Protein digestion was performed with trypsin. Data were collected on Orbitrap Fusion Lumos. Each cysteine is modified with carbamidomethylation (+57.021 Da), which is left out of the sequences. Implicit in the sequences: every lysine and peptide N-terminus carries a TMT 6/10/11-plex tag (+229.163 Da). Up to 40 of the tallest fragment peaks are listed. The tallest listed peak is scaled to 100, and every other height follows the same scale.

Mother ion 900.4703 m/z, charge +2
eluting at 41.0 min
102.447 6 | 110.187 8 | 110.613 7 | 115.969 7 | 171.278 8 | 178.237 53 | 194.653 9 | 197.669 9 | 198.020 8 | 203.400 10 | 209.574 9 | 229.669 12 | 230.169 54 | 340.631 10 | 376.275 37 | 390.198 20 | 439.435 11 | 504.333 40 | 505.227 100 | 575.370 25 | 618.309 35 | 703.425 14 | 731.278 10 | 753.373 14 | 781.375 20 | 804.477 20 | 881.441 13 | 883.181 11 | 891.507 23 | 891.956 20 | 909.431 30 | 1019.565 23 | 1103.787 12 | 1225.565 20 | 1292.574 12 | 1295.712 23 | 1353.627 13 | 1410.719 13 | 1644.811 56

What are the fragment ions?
[(505.227, "b2"), (230.169, "tag ion"), (504.333, "y3"), (376.275, "y1"), (618.309, "b3"), (909.431, "b5"), (575.370, "y4"), (1295.712, "y10"), (1019.565, "y8"), (891.507, "y7"), (891.956, "p-NH3^2"), (390.198, "b1"), (781.375, "b4"), (1225.565, "b8"), (804.477, "y6"), (753.373, "a4"), (703.425, "y5"), (881.441, "a5"), (1353.627, "b10")]

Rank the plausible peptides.
1. CDIYQSTQAGAK - 99%